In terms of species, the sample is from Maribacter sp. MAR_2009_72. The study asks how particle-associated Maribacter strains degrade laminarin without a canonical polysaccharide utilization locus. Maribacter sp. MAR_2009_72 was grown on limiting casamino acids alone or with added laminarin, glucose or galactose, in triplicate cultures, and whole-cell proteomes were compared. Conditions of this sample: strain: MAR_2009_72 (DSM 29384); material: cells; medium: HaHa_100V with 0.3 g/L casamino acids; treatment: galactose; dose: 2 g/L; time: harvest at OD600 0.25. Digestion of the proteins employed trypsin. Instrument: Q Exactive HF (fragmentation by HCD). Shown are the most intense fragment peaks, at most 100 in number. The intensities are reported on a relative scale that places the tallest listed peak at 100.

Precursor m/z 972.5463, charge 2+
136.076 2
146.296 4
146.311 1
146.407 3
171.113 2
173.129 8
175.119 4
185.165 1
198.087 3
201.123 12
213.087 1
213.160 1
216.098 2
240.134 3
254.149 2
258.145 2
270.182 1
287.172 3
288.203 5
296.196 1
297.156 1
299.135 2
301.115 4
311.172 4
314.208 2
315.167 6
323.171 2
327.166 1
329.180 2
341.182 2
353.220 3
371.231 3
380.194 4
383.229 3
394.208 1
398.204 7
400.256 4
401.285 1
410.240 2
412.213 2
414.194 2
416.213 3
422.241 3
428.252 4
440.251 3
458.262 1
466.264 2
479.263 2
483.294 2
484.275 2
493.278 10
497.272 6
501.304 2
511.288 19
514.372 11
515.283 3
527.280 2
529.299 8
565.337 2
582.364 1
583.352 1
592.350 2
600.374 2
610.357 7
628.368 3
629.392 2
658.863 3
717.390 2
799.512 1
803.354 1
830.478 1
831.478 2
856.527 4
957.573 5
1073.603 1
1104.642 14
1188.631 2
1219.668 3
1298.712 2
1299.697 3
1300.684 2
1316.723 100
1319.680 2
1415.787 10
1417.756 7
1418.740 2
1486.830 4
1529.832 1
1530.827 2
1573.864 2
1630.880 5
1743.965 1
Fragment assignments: 175.119 [y1], 288.203 [y2], 401.285 [y3], 514.372 [y4], 799.512 [y7], 856.527 [y8], 957.573 [y9], 1104.642 [y10], 1219.668 [y11], 1316.723 [y12], 658.863 [y12^2], 1415.787 [y13], 1486.830 [y14], 1573.864 [y15], 1630.880 [y16], 1743.965 [y17], 201.123 [b2], 314.208 [b3], 371.231 [b4], 458.262 [b5], 529.299 [b6], 628.368 [b7], 1298.712 [y12-H2O], 1299.697 [y12-NH3], 296.196 [b3-H2O], 353.220 [b4-H2O], 440.251 [b5-H2O], 511.288 [b6-H2O], 610.357 [b7-H2O], 173.129 [a2], 501.304 [a6], 600.374 [a7], 171.113 [internal-IG], 185.165 [internal-VI-CO], 198.087 [internal-GSA-H2O], 213.087 [internal-PD], 213.160 [internal-VI], 216.098 [internal-GSA], 240.134 [internal-IGS-H2O], 258.145 [internal-IGS], 270.182 [internal-VIG], 315.167 [internal-GSAV], 329.180 [internal-IGSA]
Ranking:
1. TVIGSAVPDFTGGLDLILR (almost certain, 99%)
Modified residues: none
Intensity explained: 69%
Cleavages seen: 15 of 18
Neutral mass: 1943.078 Da
Order taken from the database: T1-V2, G13-D15